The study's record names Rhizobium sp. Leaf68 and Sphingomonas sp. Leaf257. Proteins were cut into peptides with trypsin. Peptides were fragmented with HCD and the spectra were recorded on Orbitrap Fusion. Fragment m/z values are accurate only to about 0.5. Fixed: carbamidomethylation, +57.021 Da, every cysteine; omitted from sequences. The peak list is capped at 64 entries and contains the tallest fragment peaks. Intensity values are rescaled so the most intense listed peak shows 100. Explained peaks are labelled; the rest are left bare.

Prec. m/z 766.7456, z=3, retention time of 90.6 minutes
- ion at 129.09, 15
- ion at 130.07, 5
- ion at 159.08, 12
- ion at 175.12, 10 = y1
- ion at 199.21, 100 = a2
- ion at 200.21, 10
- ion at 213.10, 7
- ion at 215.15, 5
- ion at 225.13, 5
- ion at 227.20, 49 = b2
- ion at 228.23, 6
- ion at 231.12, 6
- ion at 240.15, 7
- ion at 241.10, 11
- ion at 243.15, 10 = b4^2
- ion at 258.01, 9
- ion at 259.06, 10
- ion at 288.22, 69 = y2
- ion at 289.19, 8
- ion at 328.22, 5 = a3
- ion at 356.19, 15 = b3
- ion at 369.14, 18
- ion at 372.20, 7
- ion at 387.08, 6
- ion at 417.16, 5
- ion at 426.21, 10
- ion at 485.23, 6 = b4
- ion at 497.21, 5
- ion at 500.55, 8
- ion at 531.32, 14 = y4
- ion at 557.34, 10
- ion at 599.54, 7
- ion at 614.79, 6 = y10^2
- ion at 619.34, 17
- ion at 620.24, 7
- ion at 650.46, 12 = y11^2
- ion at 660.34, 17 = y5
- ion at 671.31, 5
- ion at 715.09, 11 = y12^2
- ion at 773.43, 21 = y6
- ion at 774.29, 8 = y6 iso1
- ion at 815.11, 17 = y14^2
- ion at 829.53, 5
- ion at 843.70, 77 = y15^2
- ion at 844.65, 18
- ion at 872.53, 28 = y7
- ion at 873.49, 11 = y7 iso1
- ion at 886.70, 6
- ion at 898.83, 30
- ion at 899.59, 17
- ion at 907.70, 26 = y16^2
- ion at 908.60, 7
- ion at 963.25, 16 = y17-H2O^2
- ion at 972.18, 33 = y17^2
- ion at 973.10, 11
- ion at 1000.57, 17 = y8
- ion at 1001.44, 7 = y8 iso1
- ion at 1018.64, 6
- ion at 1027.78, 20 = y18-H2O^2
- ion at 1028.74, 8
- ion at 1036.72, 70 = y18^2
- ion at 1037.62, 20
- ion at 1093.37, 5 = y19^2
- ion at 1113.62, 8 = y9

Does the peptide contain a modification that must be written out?
No, nothing to report.

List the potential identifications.
LLEEQGVTEADLKVLEQDIR - confident, 99%

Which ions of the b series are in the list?
b2, b3 and b4.

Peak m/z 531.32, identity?
m/z 531.32 is due to y4, that is, the last 4 residues (QDIR), charge 1+.